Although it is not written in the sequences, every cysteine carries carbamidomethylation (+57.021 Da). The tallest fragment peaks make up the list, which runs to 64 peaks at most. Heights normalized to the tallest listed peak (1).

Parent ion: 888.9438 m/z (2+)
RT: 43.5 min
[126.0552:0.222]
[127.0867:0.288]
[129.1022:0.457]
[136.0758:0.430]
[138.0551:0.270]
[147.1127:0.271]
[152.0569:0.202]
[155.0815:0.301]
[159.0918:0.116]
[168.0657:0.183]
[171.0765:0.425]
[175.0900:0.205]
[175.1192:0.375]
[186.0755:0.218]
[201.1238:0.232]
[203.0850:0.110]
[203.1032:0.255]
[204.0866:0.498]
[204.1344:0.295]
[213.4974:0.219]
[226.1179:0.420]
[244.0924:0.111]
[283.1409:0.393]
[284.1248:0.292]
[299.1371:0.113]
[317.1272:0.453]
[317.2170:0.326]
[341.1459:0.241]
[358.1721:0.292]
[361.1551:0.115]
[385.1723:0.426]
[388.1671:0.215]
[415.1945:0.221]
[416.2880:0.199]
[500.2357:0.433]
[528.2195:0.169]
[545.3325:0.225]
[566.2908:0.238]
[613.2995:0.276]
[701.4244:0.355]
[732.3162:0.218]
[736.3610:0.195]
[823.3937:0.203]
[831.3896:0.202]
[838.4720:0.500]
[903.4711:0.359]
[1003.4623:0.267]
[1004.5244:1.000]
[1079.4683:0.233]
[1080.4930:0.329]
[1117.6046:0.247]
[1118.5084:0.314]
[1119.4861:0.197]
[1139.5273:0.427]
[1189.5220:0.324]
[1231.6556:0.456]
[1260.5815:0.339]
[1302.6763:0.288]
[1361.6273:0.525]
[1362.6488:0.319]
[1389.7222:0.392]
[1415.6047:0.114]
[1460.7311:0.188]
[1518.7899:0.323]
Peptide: AMNASANITSDGVEVLGK
Est. probability: 0.99
Mods: none; Formula: C73H125N21O28S; Calculated mass: 1775.8724 Da; Precursor error: +0.4 ppm; Backbone bonds with an ion: 14 of 17; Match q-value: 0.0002; Species: Homo sapiens; Order taken from the database: A1-M2, S10-D11, G12-V13
Peak labels: y1 at 147.1127 | y2 at 204.1344 | y3 at 317.2170 | y4 at 416.2880 | y5 at 545.3325 | y7 at 701.4244 | y9 at 903.4711 | y10 at 1004.5244 | y11 at 1117.6046 | y12 at 1231.6556 | y13 at 1302.6763 | y14 at 1389.7222 | y15 at 1460.7311 | b2 at 203.0850 | b3 at 317.1272 | b4 at 388.1671 | b14 at 1361.6273 | y1-H2O at 129.1022 | b6-H2O at 528.2195 | a2 at 175.0900

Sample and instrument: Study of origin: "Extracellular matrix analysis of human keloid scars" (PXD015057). Sample source (organism): Homo sapiens. Conditions of this sample: material: dermis (de-epithelialized skin); extract: 0.5 M sodium chloride (loosely bound ECM fraction). Digestion: trypsin. Run on Q Exactive.